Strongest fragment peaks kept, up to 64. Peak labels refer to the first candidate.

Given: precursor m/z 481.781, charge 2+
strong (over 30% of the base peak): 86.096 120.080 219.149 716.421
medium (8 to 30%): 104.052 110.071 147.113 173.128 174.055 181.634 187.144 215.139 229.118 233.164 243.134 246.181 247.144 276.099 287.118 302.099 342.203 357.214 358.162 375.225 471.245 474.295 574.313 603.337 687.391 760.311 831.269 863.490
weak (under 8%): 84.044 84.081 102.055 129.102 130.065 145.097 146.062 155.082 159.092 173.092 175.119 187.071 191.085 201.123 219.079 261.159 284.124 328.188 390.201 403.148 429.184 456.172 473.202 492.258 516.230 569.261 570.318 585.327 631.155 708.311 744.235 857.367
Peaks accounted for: 147.11 y1 +K; 246.18 y2 +V; 375.23 y3 +E; 474.30 y4 +V; 603.34 y5 +E; 716.42 y6 +L; 863.49 y7 +F; 247.14 b2 +VF; 129.10 y1-18; 357.21 y3-18; 585.33 y5-18; 219.15 a2; 201.12 int(EV-28); 215.14 int(LE-28); 229.12 int(EV); 233.16 int(FL-28); 243.13 int(LE); 261.16 int(FL); 328.19 int(VEV); 342.20 int(LEV); 358.16 int(EVE); 390.20 int(FLE); 471.25 int(LEVE); 84.04 Imm-E-18; 84.08 Imm-K-17; 86.10 Imm-L/I; 102.06 Imm-E; 120.08 Imm-F
Assignment: VFLEVEVK
Reliability: 99%
Other possibilities: none
Theoretical neutral mass: 961.5484 Da | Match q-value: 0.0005 | Measured neutral mass: 961.547 Da | Residues whose order the peaks leave open: none

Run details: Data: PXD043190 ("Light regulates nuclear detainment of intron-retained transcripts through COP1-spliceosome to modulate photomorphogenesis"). The biological source of the sample is Arabidopsis thaliana. Sample conditions: genotype: DCS2 overexpression (YFP tag); treatment: immunoprecipitation bait DCS2 (YFP tag). Proteins were digested with trypsin. Acquisition: HCD on Orbitrap Fusion.